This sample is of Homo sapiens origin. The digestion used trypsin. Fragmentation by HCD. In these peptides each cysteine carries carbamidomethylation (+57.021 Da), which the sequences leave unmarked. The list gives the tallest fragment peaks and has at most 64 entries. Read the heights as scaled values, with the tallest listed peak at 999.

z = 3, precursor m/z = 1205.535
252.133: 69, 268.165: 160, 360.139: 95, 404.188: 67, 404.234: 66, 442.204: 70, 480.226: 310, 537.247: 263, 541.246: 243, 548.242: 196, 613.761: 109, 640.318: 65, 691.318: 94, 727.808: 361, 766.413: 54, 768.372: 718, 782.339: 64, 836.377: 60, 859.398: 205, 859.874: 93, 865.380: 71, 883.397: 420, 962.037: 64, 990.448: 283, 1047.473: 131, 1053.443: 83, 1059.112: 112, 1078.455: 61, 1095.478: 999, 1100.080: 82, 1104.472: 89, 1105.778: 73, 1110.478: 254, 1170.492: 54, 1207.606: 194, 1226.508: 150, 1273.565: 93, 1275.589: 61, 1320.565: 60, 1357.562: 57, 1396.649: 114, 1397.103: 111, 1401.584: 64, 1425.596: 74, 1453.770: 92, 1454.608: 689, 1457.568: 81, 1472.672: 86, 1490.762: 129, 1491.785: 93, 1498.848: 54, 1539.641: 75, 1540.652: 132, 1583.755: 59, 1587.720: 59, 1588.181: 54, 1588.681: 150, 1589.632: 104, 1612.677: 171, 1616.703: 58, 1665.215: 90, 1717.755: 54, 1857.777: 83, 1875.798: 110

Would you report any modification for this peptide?
Yes, list deamidation on N30.

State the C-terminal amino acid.
Residue: arginine (R).

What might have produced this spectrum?
* ATIPGPPMGPGPAMGPEGAANMGTPMMPDN(deam)GAVHNDR (prob. 99%)

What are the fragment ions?
252.133 [int PGP], 268.165 [b3-H2O+], 360.139 [int PMM], 404.188 [y3+], 442.204 [y8++], 480.226 [int PGPPM], 537.247 [int PGPPMG], 541.246 [y4+], 548.242 [y10++], 613.761 [y11++], 640.318 [y5+], 727.808 [y13++], 768.372 [y7+], 865.380 [y8-H2O+], 883.397 [y8+], 1078.455 [y10-NH3+], 1095.478 [y10+], 1110.478 [y34+++], 1170.492 [y23++], 1226.508 [y11+], 1357.562 [y12+], 1397.103 [y28++], 1425.596 [y29++], 1454.608 [y13+], 1539.641 [y31++], 1588.181 [y32++], 1588.681 [y32++ isotope], 1612.677 [y15+], 1616.703 [y33++], 1665.215 [y34++], 1857.777 [y17+]